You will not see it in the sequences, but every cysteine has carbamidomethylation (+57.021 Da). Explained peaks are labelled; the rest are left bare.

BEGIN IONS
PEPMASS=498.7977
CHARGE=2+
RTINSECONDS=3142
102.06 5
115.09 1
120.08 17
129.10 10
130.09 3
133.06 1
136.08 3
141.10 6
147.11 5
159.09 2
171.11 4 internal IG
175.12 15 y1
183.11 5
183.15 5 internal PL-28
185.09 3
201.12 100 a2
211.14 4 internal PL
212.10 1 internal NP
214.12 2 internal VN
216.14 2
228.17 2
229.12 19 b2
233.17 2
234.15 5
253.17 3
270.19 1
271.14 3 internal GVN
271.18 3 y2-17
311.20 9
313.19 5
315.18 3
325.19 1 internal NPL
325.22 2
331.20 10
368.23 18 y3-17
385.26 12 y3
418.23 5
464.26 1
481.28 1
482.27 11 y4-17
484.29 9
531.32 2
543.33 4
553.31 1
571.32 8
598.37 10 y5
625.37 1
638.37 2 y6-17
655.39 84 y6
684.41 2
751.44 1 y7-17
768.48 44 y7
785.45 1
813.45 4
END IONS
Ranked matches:
* DIIGVNPLR, 0.99
Modifications: none; Theoretical neutral mass: 995.5764 Da; Share of listed intensity explained: 70%; From protein: OmpA family protein (FUT82_08765, A0A0B7GWQ9); Order not fixed by the main ion series: D1-I2, V5-N6, P7-L8
Apparently also in the isolation window: IRVDSIEFLSPSK [z=3] - 147.11 [y1] | 234.15 [y2] | 331.20 [y3] | 418.23 [y4] | 484.29 [b4] | 531.32 [y5] | 571.32 [b5] | 684.41 [b6] | 813.45 [b7]

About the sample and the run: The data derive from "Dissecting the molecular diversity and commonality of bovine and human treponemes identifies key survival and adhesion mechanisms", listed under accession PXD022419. Experimental condition: material: cell pellet. enzyme=trypsin. Measurements were performed with Q Exactive as the instrument.